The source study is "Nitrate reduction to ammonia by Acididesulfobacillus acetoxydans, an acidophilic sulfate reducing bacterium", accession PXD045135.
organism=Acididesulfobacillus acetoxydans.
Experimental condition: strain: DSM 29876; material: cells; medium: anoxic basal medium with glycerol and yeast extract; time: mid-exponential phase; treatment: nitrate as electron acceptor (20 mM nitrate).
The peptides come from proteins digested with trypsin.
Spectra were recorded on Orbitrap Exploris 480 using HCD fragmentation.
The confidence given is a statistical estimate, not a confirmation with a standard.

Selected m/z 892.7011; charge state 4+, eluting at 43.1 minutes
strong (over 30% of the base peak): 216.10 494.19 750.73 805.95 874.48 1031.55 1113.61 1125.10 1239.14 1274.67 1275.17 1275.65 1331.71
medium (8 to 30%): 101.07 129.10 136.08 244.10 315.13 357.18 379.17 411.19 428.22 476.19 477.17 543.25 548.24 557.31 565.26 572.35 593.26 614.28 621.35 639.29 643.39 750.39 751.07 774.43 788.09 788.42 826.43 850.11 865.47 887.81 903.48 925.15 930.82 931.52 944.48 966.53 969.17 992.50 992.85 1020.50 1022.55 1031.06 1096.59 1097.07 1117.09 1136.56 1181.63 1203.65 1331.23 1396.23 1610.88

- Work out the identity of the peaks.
  y5 at 572.35 | y6 +A at 643.39 | y7 +M at 774.43 | y8 +E at 903.48 | y10 +PL at 1113.61 | y10^2+ at 557.31 | y11^2+ +K at 621.35 | y15 at 1610.88 | y15^2+ at 805.95 | y16^2+ +H at 874.48 | y18^2+ +AI at 966.53 | y19^2+ +E at 1031.06 | y20^2+ +M at 1096.59 | y21^2+ +G at 1125.10 | y21^3+ at 750.39 | y22^2+ +I at 1181.63 | y22^3+ at 788.09 | y23^2+ +D at 1239.14 | y23^3+ at 826.43 | y24^2+ +A at 1274.67 | y24^3+ at 850.11 | y25^3+ +L at 887.81 | y28^3+ +ADQ at 992.50 | b2 +TN at 216.10 | b3 +Y at 379.17 | b4 +D at 494.19 | b5 +V at 593.26 | y16-18^2+ at 865.47 | y19-17^2+ at 1022.55 | b4-18 at 476.19 | b4-17 at 477.17 | internal DQ at 244.10 | internal ADQ at 315.13 | internal DQL at 357.18 | internal ADQL at 428.22 | immonium Q at 101.07 | immonium Y at 136.08 | y21^3+ isotope at 750.73 | y24^2+ isotope at 1275.17

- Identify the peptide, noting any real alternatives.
  TNYDVADQLADIGMEAIHPNASKPLEMAGINLR, 0.99

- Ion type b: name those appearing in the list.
  b2, b3, b4 and b5.